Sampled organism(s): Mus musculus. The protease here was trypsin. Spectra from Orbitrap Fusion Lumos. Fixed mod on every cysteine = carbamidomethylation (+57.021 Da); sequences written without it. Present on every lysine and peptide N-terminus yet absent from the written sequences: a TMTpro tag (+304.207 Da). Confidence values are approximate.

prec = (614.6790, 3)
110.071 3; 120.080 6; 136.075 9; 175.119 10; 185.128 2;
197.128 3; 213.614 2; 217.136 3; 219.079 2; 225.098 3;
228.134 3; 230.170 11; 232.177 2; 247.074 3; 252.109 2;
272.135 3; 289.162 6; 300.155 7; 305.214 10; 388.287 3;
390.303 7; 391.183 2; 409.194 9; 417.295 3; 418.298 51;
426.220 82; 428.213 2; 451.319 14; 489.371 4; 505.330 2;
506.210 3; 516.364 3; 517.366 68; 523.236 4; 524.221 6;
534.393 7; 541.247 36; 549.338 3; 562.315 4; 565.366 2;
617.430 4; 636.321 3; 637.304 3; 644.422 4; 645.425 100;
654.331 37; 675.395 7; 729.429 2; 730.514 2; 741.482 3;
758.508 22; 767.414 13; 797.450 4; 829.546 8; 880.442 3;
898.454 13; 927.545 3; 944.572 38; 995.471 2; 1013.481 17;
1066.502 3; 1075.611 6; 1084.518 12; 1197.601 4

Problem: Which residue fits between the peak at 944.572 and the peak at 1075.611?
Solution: That is a gap of 131.039, so it matches methionine (M) (residue mass 131.040).

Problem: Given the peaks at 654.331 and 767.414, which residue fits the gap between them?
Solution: It works out to 113.083, which fits leucine or isoleucine (L/I) (residue mass 113.084).

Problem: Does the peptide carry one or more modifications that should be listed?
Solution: Yes, the peptide has deamidation on N10.

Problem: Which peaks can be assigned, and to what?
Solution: 175.119 (y1 +R), 289.162 (y2 +N), 426.220 (y3 +H), 213.614 (y3^2), 541.247 (y4 +N[Deamidated]), 654.331 (y5 +L), 767.414 (y6 +L), 898.454 (y7 +M), 1013.481 (y8 +D), 1084.518 (y9 +A), 1197.601 (y10 +L), 418.298 (b1 +L), 517.366 (b2 +V), 645.425 (b3 +Q), 758.508 (b4 +L), 829.546 (b5 +A), 944.572 (b6 +D), 1075.611 (b7 +M), 272.135 (y2-17), 409.194 (y3-17), 523.236 (y4-18), 524.221 (y4-17), 637.304 (y5-17), 995.471 (y8-18), 1066.502 (y9-18), 741.482 (b4-17), 927.545 (b6-17), 390.303 (a1), 489.371 (a2), 617.430 (a3), 730.514 (a4), 185.128 (internal-LA), 219.079 (internal-DM-28), 228.134 (internal-VQ), 247.074 (internal-DM), 252.109 (internal-HN), 300.155 (internal-LAD), 428.213 (internal-QLAD), 110.071 (imm. H), 305.214 (intact tag)

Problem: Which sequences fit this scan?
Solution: LVQLADMLLN[Deamidated]HNR, very strong

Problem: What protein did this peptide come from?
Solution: Myb-binding protein 1A (Mybbp1a, Q7TPV4), residues 543 to 555.

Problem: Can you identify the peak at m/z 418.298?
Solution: The signal at m/z 418.298 corresponds to b1, namely the first residue (L), charge 1+.